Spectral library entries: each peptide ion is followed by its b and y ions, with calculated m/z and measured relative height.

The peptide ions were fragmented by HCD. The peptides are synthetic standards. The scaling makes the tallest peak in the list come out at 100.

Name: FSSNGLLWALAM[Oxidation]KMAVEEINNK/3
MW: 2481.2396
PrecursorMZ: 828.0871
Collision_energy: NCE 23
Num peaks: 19
235.108 33 b2
606.288 8 b6
617.325 8 y5
661.826 8 y11^2+
697.344 25 y12^2+
746.368 17 y6
753.886 17 y13^2+
789.405 33 y14^2+
819.413 42 b15^2+
845.436 17 y7
882.445 83 y15^2+
916.473 17 y8
938.987 92 y16^2+
995.529 25 y17^2+
1024.039 42 y18^2+
1081.061 33 y19^2+
1124.577 100 y20^2+
1168.093 42 y21^2+
1168.574 33 b21^2+

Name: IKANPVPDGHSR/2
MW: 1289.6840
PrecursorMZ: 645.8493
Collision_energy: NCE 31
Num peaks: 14
175.119 6 y1
242.186 27 b2
313.223 9 b3
427.266 17 b4
432.720 8 y8^2+
456.231 30 y4
589.307 35 y11^2+
623.388 17 b6
668.311 78 y6
767.379 9 y7
835.467 7 b8
864.432 100 y8
978.475 32 y9
1049.512 66 y10

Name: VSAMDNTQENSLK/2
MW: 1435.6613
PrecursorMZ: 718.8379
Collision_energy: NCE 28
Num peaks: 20
147.113 13 y1
187.108 22 b2
258.145 23 b3
260.197 6 y2
347.229 13 y3
389.185 6 b4
461.272 16 y4
504.212 8 b5
524.749 1 y9^2+
590.314 17 y5
618.255 4 b6
625.788 17 y11^2+
669.304 14 y12^2+
819.421 35 y7
847.361 2 b8
933.464 37 y8
1048.491 100 y9
1179.531 39 y10
1250.568 32 y11
1337.600 15 y12

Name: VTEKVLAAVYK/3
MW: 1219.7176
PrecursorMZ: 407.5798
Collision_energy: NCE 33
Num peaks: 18
147.113 47 y1
201.123 12 b2
310.176 100 y2
330.166 2 b3
371.229 1 b7^2+
409.245 21 y3
446.287 10 y8^2+
458.261 19 b4
480.282 23 y4
551.319 27 y5
557.329 9 b5
561.332 4 y10^2+
664.403 28 y6
670.413 2 b6
741.451 2 b7
763.471 22 y7
812.488 3 b8
891.566 9 y8

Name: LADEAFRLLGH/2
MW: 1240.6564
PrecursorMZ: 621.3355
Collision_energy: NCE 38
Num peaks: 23
156.077 100 y1
185.128 42 b2
213.098 69 y2
300.155 29 b3
326.182 10 y3
402.206 3 b7^2+
407.240 2 y7^2+
429.198 5 b4
439.266 6 y4
471.761 5 y8^2+
500.235 3 b5
529.275 10 y9^2+
564.793 18 y10^2+
595.367 12 y5
742.436 24 y6
803.405 19 b7
813.473 33 y7
916.489 9 b8
942.516 27 y8
1029.573 12 b9
1057.542 48 y9
1086.594 17 b10
1128.580 30 y10

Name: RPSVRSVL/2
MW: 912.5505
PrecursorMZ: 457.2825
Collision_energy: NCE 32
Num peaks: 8
132.102 25 y1
298.685 25 b5^2+
342.201 25 b6^2+
379.232 25 y7^2+
391.735 25 b7^2+
440.262 12 b4
660.404 12 y6
757.457 100 y7